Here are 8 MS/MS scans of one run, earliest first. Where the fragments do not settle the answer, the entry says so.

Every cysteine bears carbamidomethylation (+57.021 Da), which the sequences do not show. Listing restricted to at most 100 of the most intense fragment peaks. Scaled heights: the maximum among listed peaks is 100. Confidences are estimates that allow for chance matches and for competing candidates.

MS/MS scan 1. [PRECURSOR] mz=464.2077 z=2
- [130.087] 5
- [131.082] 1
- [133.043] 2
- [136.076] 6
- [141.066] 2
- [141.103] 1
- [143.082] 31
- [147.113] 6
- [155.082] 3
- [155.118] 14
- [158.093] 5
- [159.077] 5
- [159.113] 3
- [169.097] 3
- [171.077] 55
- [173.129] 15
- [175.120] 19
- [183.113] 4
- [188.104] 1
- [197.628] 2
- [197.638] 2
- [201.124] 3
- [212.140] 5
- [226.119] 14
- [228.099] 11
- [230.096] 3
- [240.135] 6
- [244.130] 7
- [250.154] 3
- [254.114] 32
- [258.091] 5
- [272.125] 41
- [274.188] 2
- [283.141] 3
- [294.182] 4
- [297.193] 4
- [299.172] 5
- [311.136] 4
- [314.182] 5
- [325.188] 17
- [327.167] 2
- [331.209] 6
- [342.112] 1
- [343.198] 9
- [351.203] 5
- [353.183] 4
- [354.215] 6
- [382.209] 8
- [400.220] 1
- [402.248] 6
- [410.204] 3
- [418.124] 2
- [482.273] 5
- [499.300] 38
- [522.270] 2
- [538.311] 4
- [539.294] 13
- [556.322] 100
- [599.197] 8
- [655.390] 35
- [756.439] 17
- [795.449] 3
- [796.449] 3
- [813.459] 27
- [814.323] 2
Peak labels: 342.112: y2 +CY; 599.197: y4 +PC; 814.323: y6 +SK; 201.124: b2 +LS; 183.113: b2-H2O; 173.129: a2; 133.043: immonium C(cam); 136.076: immonium Y
Best match: LSKPCCY
ID confidence: 55%

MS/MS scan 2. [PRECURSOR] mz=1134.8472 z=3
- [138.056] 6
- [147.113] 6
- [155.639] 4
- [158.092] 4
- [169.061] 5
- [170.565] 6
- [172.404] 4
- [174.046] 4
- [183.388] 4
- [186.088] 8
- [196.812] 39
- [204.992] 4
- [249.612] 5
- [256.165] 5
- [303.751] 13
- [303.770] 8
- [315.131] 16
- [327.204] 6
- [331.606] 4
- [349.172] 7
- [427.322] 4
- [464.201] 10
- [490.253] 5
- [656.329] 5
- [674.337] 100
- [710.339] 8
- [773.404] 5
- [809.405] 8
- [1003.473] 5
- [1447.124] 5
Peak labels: 147.113: y1 +K; 349.172: y3 +SD; 464.201: y4 +D; 674.337: y6 +PL; 773.404: y7 +V; 1003.473: y20++; 186.088: b2 +NA; 315.131: b3 +E; 656.329: y6-H2O; 169.061: b2-NH3; 158.092: a2
Best match: NAEQNGPVDGQGDNPGPHAAEQGTDTAVPLDSDK as its M+1 isotope
ID confidence: 45%
Close rivals: NAEQN(deam)GPVDGQGDNPGPHAAEQGTDTAVPLDSDK (prob. 10%)
Either deamidation, or the instrument picked a heavier isotope.

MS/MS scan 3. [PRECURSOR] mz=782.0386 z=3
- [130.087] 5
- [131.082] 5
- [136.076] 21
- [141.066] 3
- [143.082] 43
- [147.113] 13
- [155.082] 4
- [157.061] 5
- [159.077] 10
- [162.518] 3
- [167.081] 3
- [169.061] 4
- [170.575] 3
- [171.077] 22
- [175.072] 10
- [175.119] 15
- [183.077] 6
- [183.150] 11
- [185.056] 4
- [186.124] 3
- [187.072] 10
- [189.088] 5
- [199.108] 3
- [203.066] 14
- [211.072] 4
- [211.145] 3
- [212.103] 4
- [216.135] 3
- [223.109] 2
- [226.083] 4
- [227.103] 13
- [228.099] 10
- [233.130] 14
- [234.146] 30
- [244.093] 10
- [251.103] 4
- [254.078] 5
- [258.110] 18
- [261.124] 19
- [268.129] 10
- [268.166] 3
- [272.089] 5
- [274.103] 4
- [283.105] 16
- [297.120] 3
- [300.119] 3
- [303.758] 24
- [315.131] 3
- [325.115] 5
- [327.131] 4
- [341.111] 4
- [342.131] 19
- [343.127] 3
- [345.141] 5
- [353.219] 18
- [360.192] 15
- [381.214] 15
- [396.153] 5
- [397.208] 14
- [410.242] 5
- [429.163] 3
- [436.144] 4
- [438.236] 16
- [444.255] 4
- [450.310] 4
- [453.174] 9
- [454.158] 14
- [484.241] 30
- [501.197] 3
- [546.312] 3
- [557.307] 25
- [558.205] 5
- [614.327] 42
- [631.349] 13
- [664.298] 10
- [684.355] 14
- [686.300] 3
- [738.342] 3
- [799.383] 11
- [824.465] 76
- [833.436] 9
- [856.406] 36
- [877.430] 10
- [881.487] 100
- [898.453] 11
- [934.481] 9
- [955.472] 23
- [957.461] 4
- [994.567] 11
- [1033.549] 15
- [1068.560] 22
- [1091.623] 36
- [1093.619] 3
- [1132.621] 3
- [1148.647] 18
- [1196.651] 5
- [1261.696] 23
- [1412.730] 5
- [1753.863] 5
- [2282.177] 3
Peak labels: 147.113: y1 +K; 234.146: y2 +S; 397.208: y3 +Y; 199.108: y3++; 484.241: y4 +S; 684.355: y6 +TV; 799.383: y7 +D; 856.406: y8 +G; 955.472: y9 +V; 1068.560: y10 +L; 1196.651: y11 +K; 1412.730: y13 +SE; 1753.863: y16 +PED; 877.430: y16++; 143.082: b2 +AA; 258.110: b3 +D; 345.141: b4 +S; 130.087: y1-NH3; 216.135: y2-H2O; 327.131: b4-H2O; 501.197: b6-H2O; 686.300: b14-NH3++; 274.103: ADS internal; 342.131: PED internal; 429.163: PEDS internal; 558.205: PEDSE internal; 136.076: immonium Y
Best match: AADSSSAPEDSEKLVGDTVSYSK as its M+1 isotope
ID confidence: 99%
Chemical formula: C97H155N25O42
Monoisotopic mass: 2342.0761 Da
Matched intensity: 30%

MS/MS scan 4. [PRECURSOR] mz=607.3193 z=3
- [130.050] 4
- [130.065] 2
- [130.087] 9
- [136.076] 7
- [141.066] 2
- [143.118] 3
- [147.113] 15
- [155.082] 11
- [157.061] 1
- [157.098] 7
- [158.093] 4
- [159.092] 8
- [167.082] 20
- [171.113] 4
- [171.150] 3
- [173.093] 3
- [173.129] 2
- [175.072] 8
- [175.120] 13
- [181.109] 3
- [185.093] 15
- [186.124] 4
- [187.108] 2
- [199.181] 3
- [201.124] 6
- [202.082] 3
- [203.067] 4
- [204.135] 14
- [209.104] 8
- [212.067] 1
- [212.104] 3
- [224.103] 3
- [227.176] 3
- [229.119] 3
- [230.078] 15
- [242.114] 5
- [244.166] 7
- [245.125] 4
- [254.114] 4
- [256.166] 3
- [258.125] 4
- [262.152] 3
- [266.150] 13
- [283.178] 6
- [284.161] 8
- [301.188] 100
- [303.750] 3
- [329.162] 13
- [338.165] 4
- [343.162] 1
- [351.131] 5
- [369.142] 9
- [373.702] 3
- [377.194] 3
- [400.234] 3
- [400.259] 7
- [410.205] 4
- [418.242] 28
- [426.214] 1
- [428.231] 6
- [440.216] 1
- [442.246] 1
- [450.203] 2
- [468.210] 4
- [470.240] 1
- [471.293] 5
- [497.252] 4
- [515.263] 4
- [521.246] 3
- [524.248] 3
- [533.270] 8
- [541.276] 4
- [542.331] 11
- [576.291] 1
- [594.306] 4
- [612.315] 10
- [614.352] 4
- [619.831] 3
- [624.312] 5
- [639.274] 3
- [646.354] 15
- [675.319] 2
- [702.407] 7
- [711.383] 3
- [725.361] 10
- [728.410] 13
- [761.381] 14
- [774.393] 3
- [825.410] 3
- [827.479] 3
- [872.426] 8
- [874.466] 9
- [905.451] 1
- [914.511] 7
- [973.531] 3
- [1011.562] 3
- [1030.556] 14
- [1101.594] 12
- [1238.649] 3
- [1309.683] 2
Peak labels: 175.120: y1 +R; 262.152: y2 +S; 418.242: y4 +GV; 533.270: y5 +D; 646.354: y6 +L; 761.381: y7 +D; 874.466: y8 +L; 973.531: y9 +V; 1030.556: y10 +G; 1101.594: y11 +A; 1238.649: y12 +H; 619.831: y12++; 1309.683: y13 +A; 171.113: b2 +LG; 158.093: y1-NH3; 245.125: y2-NH3; 400.234: y4-H2O; 515.263: y5-H2O; 143.118: a2; 212.104: GPG internal; 224.103: PGS-H2O internal; 242.114: PGS internal; 377.194: PAHA internal; 410.205: PGSPA internal
Best match: LGPGSPAHAGVLDLDGVSR as its M+2 isotope
ID confidence: 90%
Chemical formula: C78H128N24O26
Monoisotopic mass: 1816.9432 Da
Matched intensity: 24%

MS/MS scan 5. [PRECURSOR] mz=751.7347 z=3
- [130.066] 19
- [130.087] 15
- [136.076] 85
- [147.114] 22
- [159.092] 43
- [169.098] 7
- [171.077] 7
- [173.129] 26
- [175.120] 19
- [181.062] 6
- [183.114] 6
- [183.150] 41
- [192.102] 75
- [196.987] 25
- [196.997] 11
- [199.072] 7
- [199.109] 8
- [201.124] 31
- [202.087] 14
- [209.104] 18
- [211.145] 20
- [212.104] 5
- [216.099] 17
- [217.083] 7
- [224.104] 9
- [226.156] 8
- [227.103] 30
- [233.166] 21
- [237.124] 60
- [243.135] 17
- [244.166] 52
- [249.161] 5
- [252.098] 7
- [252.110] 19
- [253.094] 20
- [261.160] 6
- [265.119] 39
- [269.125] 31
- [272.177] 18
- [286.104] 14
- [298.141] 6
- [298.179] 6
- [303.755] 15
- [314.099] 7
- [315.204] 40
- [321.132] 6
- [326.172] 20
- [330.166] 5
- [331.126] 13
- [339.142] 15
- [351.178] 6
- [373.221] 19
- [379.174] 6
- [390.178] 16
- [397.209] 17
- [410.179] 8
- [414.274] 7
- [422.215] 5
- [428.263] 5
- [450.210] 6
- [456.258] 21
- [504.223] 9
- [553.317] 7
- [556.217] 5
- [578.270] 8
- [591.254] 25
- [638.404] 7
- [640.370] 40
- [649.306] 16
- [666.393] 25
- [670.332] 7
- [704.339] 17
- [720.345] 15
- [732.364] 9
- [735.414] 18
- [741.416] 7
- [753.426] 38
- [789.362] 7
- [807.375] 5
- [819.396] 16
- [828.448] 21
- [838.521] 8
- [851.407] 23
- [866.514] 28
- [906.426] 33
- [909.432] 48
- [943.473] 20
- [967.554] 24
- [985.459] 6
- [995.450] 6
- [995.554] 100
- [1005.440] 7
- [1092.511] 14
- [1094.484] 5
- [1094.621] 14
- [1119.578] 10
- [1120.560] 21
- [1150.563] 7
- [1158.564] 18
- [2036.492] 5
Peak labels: 147.114: y1 +K; 244.166: y2 +P; 315.204: y3 +A; 414.274: y4 +V; 640.370: y6 +PE; 741.416: y7 +T; 828.448: y8 +S; 943.473: y9 +D; 1158.564: y11 +SQ; 456.258: b4; 553.317: b5 +P; 666.393: b6 +I; 753.426: b7 +S; 866.514: b8 +L; 995.554: b9 +E; 1094.621: b10 +V; 130.087: y1-NH3; 226.156: y2-H2O; 298.179: y3-NH3; 735.414: b7-H2O; 428.263: a4; 638.404: a6; 838.521: a8; 967.554: a9; 326.172: PEV internal; 330.166: SLE internal; 331.126: SQD internal; 397.209: PEVA internal
Best match: GREIPISLEVSQDSTPEVAPK as its M+1 isotope
ID confidence: 99%
Chemical formula: C97H162N26O35
Monoisotopic mass: 2251.1696 Da
Matched intensity: 33%

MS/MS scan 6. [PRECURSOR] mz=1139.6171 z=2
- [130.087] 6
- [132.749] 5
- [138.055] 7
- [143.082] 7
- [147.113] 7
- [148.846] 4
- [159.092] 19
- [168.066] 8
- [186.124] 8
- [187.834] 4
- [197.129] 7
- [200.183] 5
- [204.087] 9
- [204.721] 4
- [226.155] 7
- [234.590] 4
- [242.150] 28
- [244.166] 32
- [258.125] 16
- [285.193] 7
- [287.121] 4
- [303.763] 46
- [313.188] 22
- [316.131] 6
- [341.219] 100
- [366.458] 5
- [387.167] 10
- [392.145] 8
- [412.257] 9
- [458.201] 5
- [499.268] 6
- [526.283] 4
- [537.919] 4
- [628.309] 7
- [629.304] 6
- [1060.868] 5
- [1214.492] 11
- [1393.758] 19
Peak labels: 147.113: y1 +K; 244.166: y2 +P; 341.219: y3 +P; 412.257: y4 +A; 1393.758: y13; 143.082: b2 +AA; 242.150: b3 +V; 313.188: b4 +A; 499.268: b5 +W; 628.309: b6 +E; 130.087: y1-NH3; 226.155: y2-H2O; 285.193: a4; 186.124: GK internal; 197.129: PV internal; 258.125: AW internal; 316.131: WE internal; 387.167: AWE internal; 159.092: immonium W
Best match: AAVAWEAGKPVSIEEVEVAPPK as its M+1 isotope
ID confidence: 90%
Chemical formula: C104H165N25O32
Monoisotopic mass: 2276.2052 Da
Matched intensity: 68%

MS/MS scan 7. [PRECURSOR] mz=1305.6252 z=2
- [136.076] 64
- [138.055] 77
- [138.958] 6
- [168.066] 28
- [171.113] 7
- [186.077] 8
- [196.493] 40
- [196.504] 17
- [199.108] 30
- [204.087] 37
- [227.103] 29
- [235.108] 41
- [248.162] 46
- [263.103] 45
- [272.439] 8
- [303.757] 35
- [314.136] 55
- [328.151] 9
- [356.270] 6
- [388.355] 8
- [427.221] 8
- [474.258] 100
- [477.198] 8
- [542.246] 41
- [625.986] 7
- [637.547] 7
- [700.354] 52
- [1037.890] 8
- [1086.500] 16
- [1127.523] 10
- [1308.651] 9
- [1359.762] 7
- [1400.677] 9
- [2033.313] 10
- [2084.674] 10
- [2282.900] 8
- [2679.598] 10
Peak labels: 248.162: y2 +TK; 474.258: y4 +PE; 700.354: y6 +PE; 1086.500: y10; 1400.677: y12 +WK; 263.103: b2 +DF; 235.108: a2; 171.113: PT-CO internal; 199.108: PT internal; 227.103: PE internal; 314.136: PTD internal; 328.151: PET internal; 427.221: PTDI internal; 477.198: YPTD internal; 542.246: PTDID internal; 136.076: immonium Y
Best match: DFYPTDIDIEWKSNGQPEPETK as its M+1 isotope
ID confidence: 75%

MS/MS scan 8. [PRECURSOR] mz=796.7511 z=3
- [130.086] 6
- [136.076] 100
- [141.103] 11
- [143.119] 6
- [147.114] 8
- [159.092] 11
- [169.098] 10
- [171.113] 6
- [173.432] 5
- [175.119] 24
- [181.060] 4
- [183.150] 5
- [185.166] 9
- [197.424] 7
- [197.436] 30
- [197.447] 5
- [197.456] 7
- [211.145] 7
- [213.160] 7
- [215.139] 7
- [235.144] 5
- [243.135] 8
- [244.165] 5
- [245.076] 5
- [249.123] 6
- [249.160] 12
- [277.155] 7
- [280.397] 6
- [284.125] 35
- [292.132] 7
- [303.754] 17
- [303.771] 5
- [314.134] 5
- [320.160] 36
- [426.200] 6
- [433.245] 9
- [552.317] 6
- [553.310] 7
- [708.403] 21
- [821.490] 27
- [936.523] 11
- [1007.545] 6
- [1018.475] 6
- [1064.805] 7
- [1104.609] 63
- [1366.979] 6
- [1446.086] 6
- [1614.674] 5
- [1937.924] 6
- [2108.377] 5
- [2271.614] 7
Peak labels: 175.119: y1 +R; 552.317: y4 +IYT; 708.403: y6 +GV; 821.490: y7 +L; 936.523: y8 +D; 1007.545: y9 +A; 1104.609: y10 +P; 320.160: b3 +GVY; 433.245: b4 +I; 141.103: PA-CO internal; 143.119: LG-CO internal; 169.098: PA internal; 171.113: LG internal; 183.150: IP-CO internal; 185.166: IV-CO internal; 211.145: IP internal; 213.160: IV internal; 249.160: YI-CO internal; 277.155: YI internal; 284.125: PAD internal; 292.132: SGF internal; 136.076: immonium Y
Best match: GVYIVGSSGFDSIPADLGVIYTR as its M+2 isotope
ID confidence: 90%
Chemical formula: C109H168N26O34
Monoisotopic mass: 2385.2216 Da
Matched intensity: 67%

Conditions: The sample was taken from Equus caballus. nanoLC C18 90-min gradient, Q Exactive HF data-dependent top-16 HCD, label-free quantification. Peptides were produced with trypsin as the protease. Mass spectrometer used: Q Exactive HF.